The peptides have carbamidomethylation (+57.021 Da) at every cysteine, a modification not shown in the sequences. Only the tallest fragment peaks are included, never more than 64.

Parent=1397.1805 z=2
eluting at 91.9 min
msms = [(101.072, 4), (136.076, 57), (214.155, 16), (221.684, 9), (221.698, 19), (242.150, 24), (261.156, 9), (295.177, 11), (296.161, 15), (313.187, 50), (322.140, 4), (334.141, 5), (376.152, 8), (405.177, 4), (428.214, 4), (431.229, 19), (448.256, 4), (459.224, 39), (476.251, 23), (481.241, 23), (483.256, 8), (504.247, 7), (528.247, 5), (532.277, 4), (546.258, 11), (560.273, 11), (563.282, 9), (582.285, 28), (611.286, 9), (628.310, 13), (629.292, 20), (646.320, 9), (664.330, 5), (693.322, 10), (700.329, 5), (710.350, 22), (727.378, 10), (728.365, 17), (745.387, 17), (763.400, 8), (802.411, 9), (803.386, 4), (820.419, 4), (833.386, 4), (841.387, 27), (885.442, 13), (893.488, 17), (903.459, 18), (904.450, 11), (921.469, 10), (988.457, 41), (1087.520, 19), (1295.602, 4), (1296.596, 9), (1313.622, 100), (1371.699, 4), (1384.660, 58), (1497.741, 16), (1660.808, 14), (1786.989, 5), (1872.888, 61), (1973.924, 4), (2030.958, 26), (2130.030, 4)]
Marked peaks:
101.072	a1
136.076	Y immonium
214.155	a2
242.150	b2
261.156	y2
295.177	b3-H2O
296.161	b3-NH3
313.187	b3
322.140	int. AYS
376.152	int. PDY
448.256	a4
459.224	b4-NH3
476.251	b4
481.241	y4
546.258	b5-NH3
560.273	int. PDYIA
563.282	b5
582.285	y5
646.320	b6-H2O
664.330	b6
693.322	y6-NH3
710.350	y6
745.387	b7-H2O
763.400	b7
802.411	b8-H2O
820.419	b8
841.387	y7
903.459	b9-H2O
904.450	b9-NH3
921.469	b9
988.457	y8
1087.520	y9
1295.602	y11-H2O
1313.622	y11
1384.660	y12
1497.741	y13
1660.808	y14
1872.888	y16
1973.924	y17
2030.958	y18
2130.030	y19
Candidate: QLAYSTVGTPDYIAPEVFMQTGYNK - 99%
Mass error: +3.5 ppm
Explained intensity: 80%
Protein: Serine/threonine-protein kinase 38-like (STK38L, Q9Y2H1)
Position in protein: 278-302
Species: Homo sapiens
Residues the ladder does not order: Q1-L2, P10-D11, P15-E16, G22-Y23, N24-K25

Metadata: Derived from Homo sapiens. Sample details: material: bladder tissue; method: LC-MS/MS, Q Exactive HF. The peptides result from digestion with trypsin. Which fragmentation method? HCD.